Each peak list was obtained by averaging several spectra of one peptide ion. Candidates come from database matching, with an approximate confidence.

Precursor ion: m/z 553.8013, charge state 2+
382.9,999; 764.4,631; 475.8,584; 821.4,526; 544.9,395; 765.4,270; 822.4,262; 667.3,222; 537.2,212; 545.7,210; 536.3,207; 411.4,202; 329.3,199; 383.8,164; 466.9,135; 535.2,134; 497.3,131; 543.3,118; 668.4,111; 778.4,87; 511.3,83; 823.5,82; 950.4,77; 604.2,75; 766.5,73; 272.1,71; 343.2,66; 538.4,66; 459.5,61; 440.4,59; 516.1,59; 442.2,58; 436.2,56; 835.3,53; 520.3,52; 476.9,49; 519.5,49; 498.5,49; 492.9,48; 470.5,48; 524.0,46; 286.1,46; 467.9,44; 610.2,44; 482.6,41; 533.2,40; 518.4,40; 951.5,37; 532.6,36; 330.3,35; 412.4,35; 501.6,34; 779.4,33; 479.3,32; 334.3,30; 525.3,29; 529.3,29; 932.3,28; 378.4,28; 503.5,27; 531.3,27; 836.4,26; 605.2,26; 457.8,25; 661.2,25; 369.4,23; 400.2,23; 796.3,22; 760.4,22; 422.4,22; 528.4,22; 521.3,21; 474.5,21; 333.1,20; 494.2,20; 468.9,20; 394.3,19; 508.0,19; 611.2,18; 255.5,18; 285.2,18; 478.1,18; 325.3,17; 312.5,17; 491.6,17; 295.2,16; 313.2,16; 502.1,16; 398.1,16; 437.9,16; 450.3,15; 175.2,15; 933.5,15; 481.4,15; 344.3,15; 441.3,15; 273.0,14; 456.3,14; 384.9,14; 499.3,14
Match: GDIGPAGLPGPR 75%; or GDIGPAGPLGPR 25%
Identified fragments, taking the likeliest candidate: 272.1 -> y2; 286.1 -> b3; 329.3 -> y3; 343.2 -> b4; 382.9 -> y8(2+); 411.4 -> y9(2+); 511.3 -> b6; 544.9 -> precursor-H2O(2+); 667.3 -> y7; 668.4 -> y7+i; 760.4 -> b9-H2O; 764.4 -> y8; 765.4 -> y8+i; 778.4 -> b9; 779.4 -> b9+i; 821.4 -> y9; 822.4 -> y9+i; 835.3 -> b10; 836.4 -> b10+i

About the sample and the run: Taxonomy: Rattus norvegicus. Fragmentation technique: CID. Fragment m/z values are accurate only to about 0.5.